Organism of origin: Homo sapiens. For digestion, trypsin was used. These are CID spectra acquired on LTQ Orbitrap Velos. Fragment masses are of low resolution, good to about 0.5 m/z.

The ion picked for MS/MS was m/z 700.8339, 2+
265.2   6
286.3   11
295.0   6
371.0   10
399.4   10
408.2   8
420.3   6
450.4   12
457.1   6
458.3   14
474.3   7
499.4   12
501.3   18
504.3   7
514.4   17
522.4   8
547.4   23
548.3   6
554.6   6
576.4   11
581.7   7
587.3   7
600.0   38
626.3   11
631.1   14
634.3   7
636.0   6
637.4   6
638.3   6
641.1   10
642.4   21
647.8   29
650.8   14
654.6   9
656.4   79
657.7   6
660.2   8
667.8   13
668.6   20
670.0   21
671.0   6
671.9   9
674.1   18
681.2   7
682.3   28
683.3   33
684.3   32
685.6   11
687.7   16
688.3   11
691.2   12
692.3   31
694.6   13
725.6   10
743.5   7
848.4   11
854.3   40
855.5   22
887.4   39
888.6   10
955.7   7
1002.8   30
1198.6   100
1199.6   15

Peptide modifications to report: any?
No.

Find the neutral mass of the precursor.
1399.653 Da, obtained as 2 × (m/z − 1.00728).

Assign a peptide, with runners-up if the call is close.
VWLDPNETNEIA
Confidence: 0.99
Other contenders: -

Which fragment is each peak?
286.3 [b2], 399.4 [b3], 514.4 [b4], 547.4 [y5], 548.3 [y5 iso1], 692.3 [p-H2O²⁺], 725.6 [b6], 854.3 [b7], 855.5 [b7 iso1], 887.4 [y8], 888.6 [y8 iso1], 955.7 [b8], 1002.8 [y9], 1198.6 [b10], 1199.6 [b10 iso1]

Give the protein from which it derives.
Large ribosomal subunit protein eL19 (RPL19, P84098), residues 22 to 33.

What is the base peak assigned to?
m/z 1198.6 represents b10, namely the first 10 residues (VWLDPNETNE), charge 1+.